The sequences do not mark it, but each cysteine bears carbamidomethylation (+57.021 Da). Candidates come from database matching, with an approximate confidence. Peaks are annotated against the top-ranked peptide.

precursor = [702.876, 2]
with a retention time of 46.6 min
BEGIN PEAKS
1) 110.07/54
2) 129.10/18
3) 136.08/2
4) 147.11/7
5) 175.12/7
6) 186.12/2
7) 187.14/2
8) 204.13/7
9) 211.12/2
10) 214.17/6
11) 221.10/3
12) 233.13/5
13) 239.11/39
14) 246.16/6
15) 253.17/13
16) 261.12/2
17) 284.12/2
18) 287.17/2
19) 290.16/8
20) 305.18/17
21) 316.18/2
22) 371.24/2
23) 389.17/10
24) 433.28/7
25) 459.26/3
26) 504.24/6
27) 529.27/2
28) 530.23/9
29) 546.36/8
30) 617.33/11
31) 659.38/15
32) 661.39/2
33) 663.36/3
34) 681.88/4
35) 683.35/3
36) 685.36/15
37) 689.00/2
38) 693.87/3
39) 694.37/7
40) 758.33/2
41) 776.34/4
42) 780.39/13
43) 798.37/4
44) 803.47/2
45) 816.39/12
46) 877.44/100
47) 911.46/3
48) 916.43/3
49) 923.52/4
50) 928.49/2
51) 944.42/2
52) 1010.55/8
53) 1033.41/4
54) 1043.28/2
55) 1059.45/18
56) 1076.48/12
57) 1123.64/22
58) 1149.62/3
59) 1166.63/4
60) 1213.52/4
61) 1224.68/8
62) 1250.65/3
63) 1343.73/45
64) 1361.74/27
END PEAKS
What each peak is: none
Match: unknown
Precursor neutral mass: 1403.737 Da

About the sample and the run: Species of origin: Mus musculus. Sample details: genotype: PABPN1 knockdown (shRNA); extract: acetyl-lysine peptide enrichment. Proteolytic enzyme: trypsin. The spectra were recorded on Q Exactive.